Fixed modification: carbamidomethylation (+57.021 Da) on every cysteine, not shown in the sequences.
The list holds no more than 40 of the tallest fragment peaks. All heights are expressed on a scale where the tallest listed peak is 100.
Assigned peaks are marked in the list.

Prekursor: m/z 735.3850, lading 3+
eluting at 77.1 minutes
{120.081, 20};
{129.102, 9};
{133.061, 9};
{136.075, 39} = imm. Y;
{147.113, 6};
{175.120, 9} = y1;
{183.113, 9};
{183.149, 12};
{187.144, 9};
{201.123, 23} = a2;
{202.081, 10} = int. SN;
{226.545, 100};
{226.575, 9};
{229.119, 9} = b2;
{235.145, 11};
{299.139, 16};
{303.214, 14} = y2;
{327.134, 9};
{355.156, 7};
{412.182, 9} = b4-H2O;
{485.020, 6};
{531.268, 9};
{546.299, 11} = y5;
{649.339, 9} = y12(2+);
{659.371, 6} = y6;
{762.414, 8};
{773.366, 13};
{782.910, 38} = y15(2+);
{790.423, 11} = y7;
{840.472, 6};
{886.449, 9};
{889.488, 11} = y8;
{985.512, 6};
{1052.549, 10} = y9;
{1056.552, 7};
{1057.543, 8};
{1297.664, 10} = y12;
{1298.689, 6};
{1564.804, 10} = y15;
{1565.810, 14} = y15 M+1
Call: EVSNPLPGISSAYVMIGADKR, probability 0.99
Formula: C96H158N26O31S; Backbone bonds with an ion: 10 of 20; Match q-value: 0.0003; Measured neutral mass: 2203.133 Da

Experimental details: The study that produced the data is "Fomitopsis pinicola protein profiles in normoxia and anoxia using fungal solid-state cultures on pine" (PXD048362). The sample analysed here came from Fomitopsis pinicola. The peptides result from digestion with trypsin. The mass spectrometer was Orbitrap Exploris 480.